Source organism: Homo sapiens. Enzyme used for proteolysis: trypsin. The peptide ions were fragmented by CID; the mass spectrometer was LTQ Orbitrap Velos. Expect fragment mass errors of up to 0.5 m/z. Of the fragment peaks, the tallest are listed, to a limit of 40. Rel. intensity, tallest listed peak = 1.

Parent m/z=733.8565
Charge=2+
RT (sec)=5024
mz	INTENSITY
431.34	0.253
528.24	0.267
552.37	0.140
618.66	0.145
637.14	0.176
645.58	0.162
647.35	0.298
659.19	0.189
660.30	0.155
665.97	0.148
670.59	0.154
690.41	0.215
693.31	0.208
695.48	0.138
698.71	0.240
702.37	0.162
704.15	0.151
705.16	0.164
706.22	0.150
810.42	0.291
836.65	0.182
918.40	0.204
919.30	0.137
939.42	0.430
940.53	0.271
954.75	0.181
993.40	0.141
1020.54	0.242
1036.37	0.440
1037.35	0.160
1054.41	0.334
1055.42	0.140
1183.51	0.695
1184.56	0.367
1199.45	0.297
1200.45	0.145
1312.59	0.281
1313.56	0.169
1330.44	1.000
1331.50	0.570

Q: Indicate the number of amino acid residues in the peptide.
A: 11 residues.

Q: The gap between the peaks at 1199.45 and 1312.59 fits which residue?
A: The spacing comes out at 113.14. That corresponds to leucine or isoleucine (L/I), residue mass 113.08.

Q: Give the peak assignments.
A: 431.34 y3, 528.24 b4, 647.35 y5, 665.97 y10²⁺, 810.42 y6, 939.42 y7, 940.53 y7 13C, 1036.37 b8, 1037.35 b8 13C, 1054.41 y8, 1055.42 y8 13C, 1183.51 y9, 1184.56 y9 13C, 1199.45 b9, 1200.45 b9 13C, 1312.59 b10, 1330.44 y10, 1331.50 y10 13C

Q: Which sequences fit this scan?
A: K(+8)FEDEYSEYLK(+8), 99%